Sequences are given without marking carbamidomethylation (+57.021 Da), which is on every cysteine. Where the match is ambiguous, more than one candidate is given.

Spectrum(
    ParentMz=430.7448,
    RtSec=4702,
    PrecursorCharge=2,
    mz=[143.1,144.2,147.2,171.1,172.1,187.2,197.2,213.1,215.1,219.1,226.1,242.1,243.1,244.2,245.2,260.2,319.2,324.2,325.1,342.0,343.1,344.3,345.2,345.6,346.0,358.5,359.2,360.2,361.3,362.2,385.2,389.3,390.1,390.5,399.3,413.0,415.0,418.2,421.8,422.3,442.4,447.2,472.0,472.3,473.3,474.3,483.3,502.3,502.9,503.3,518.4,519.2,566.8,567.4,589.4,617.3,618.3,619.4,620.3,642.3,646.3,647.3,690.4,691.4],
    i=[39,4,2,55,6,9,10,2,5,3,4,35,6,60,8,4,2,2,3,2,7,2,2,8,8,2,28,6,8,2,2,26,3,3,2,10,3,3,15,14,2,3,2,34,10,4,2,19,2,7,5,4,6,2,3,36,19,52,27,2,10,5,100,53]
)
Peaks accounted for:
244.2	y(2) +PK
359.2	y(3) +D
472.3	y(4) +L
619.4	y(5) +F
690.4	y(6) +A
171.1	b(2) +GL
242.1	b(3) +A
389.3	b(4) +F
502.3	b(5) +L
617.3	b(6) +D
226.1	y(2)-H2O
143.1	a(2)
361.3	a(4)
589.4	a(6)
421.8	parent-H2O++
360.2	y(3) isotope
390.1	b(4) isotope
473.3	y(4) isotope
618.3	b(6) isotope
620.3	y(5) isotope
691.4	y(6) isotope
Best hit: GLAFLDPK
Match probability: 0.99
PTMs: none | Monoisotopic mass: 859.4804 Da | Precursor error: -6.2 ppm | Share of listed intensity explained: 77% | Source protein: Eukaryotic translation initiation factor 4 gamma 2 (AB1Y20_001368, A0AB34K842) | Neutral mass: 859.475 Da | Order not shown by the fragments: G1-L2, P7-K8

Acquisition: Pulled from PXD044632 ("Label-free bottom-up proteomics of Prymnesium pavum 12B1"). The analysed material came from Prymnesium parvum. The sample: strain: 12B1; material: lyophilized cell pellet; extract: tryptic peptides (urea/SDS lysate). Proteins were proteolysed with trypsin. Instrument used: Orbitrap Fusion. Fragmentation used: CID. Fragment tolerance: 0.5 m/z.